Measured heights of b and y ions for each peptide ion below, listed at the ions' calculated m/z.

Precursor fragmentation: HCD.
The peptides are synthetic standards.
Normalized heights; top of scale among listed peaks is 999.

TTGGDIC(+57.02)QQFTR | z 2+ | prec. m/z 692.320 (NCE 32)
203.10 307 b2
260.12 13 b3
276.17 188 y2
317.15 18 b4
420.20 67 y6++
423.24 232 y3
432.17 115 b5
476.74 36 y7++
545.26 23 b6
551.29 252 y4
591.27 18 y10++
641.80 35 y11++
679.35 340 y5
705.29 8 b7
839.38 999 y6
952.47 375 y7
1067.49 175 y8
1124.52 213 y9
1181.54 998 y10
1282.58 44 y11

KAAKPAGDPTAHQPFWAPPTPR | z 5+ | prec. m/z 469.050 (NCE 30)
175.12 85 y1
200.14 55 b2
235.64 95 y4++
271.18 37 b3
272.17 109 y2
284.17 730 y5++
370.21 115 b8++
373.22 85 y3
382.54 38 b12+++
399.27 99 b4
425.23 378 b13+++
457.58 133 b14+++
469.26 465 b10++
470.27 999 y4
506.60 186 b15+++
567.32 712 y5
568.63 52 b16+++
573.31 148 b12++
592.29 65 y16+++
592.31 65 b17+++
637.34 351 b13++
685.86 45 b14++
739.41 89 b8
759.40 310 b15++
824.44 61 y7
852.44 70 b16++
1008.55 24 b11
1145.61 23 b12
1273.66 19 b13

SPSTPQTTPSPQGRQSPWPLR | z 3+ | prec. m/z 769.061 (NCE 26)
175.12 16 y1
185.09 85 b2
272.12 35 b3
373.17 164 b4
385.26 3 y3
470.22 4 b5
548.80 5 y9++
598.28 15 b6
661.36 19 y11++
668.39 7 y5
699.33 9 b7
704.88 7 y12++
711.85 3 b14++
753.40 258 y13++
755.42 6 y6
800.38 13 b8
803.93 96 y14++
854.45 140 y15++
883.48 3 y7
918.48 57 y16++
967.01 999 y17++
984.46 3 b10
1017.53 56 y18++
1061.05 111 y19++
1066.03 4 b20++

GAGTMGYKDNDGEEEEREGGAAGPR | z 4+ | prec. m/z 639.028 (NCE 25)
129.07 15 b2
175.12 5 y1
186.09 8 b3
272.17 2 y2
287.14 14 b4
329.19 6 y3
400.23 3 y4
418.18 6 b5
435.73 2 y9++
500.25 9 y10++
520.23 2 y15+++
555.73 3 b11++
564.77 15 y11++
629.29 38 y12++
639.28 999 y18+++
648.76 2 b13++
693.64 20 y19+++
693.82 9 y13++
712.65 99 y20+++
714.35 2 y8
722.33 26 y14++
756.33 76 y21+++
766.36 3 b8
779.84 6 y15++
790.01 20 y22+++
809.02 58 y23+++
836.86 7 y16++
894.38 9 y17++

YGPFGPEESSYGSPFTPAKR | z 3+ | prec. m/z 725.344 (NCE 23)
175.12 13 y1
221.09 116 b2
318.14 47 b3
408.74 261 y7++
452.26 47 y8++
465.21 92 b4
471.30 70 y4
480.77 46 y9++
522.23 227 b5
562.30 18 y10++
572.35 48 y5
605.81 36 y11++
649.33 84 y12++
713.85 35 y13++
748.33 13 b7
778.37 12 y14++
816.47 192 y7
826.90 762 y15++
855.41 999 y16++
877.37 15 b8
903.50 11 y8
928.94 196 y17++
960.53 59 y9
977.47 239 y18++
1005.98 213 y19++
1051.44 35 b10
1358.55 35 b13

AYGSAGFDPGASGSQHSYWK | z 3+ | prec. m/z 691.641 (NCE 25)
147.11 123 y1
235.11 360 b2
292.13 199 b3
333.19 58 y2
379.16 114 b4
450.20 64 b5
496.26 40 y3
540.25 58 y9++
583.29 51 y4
604.28 36 y11++
652.80 980 y12++
710.32 283 y13++
720.35 44 y5
769.32 38 b8
783.85 158 y14++
812.36 616 y15++
847.88 406 y16++
891.40 196 y17++
919.91 999 y18++
992.46 92 y8
1079.49 122 y9
1304.60 217 y12

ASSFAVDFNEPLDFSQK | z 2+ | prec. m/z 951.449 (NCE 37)
147.11 130 y1
159.08 126 b2
246.11 70 b3
275.17 99 y2
362.20 474 y3
393.18 260 b4
464.21 117 b5
509.27 524 y4
624.30 389 y5
670.31 79 y11++
737.38 64 y6
834.44 999 y7
963.48 125 y8
1077.52 135 y9
1224.59 135 y10
1339.62 149 y11
1438.68 54 y12
1509.72 40 y13

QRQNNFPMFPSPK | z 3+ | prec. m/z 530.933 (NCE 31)
147.11 115 y1
244.17 155 y2
264.14 23 b4++
285.17 25 b2
321.16 244 b5++
331.20 71 y3
394.69 77 b6++
402.21 176 y7++
428.25 267 y4
527.27 109 b4
575.32 238 y5
641.31 602 b5
706.36 175 y6
788.38 156 b6
803.41 999 y7

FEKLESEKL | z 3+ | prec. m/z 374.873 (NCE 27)
132.10 382 y1
238.64 41 y4++
260.20 770 y2
277.12 214 b2
324.17 27 b5++
389.24 180 y3
405.21 66 b3
423.75 484 y7++
476.27 827 y4
488.27 543 y8++
496.26 37 b8++
518.30 164 b4
605.31 754 y5
647.34 62 b5
718.40 999 y6
846.49 30 y7

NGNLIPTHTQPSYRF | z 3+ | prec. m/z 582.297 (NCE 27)
166.09 324 y1
172.07 112 b2
286.11 121 b3
399.20 78 b4
399.20 78 y6++
512.28 40 b5
518.25 97 y8++
568.78 56 y9++
617.30 999 y10++
669.34 175 y5
673.85 504 y11++
730.39 117 y12++
787.41 89 y13++
797.39 41 y6
815.92 45 y14++
898.44 71 y7
1233.60 67 y10

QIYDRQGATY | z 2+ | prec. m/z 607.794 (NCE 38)
182.08 602 y1
242.15 53 b2
283.13 225 y2
676.34 99 b5
695.35 320 y6
810.37 394 y7
932.46 68 b8
973.44 999 y8
1086.52 144 y9

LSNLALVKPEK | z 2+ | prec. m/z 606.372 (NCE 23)
147.11 179 y1
201.12 211 b2
276.16 41 y2
315.17 496 b3
373.21 587 y3
428.25 342 b4
449.29 34 y8++
499.29 318 b5
501.30 506 y4
506.31 711 y9++
549.83 555 y10++
600.37 546 y5
612.37 227 b6
711.44 208 b7
713.46 713 y6
784.49 999 y7
839.53 37 b8
897.58 169 y8
1011.62 143 y9
1065.63 70 b10

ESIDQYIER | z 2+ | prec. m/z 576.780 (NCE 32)
175.12 175 y1
217.08 120 b2
304.16 245 y2
330.17 7 b3
354.69 8 y5++
412.20 5 y6++
417.25 335 y3
445.19 13 b4
468.74 7 y7++
573.25 7 b5
580.31 610 y4
708.37 455 y5
736.31 2 b6
823.39 999 y6
936.48 222 y7
1023.51 69 y8

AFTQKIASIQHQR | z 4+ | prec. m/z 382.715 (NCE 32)
175.12 601 y1
219.11 104 b2
303.18 312 y2
341.19 107 y5++
384.71 386 y6++
420.23 345 y7++
440.24 999 y3
540.82 271 y9++
568.30 672 y4
681.38 245 y5
768.41 271 y6
839.45 865 y7
952.53 308 y8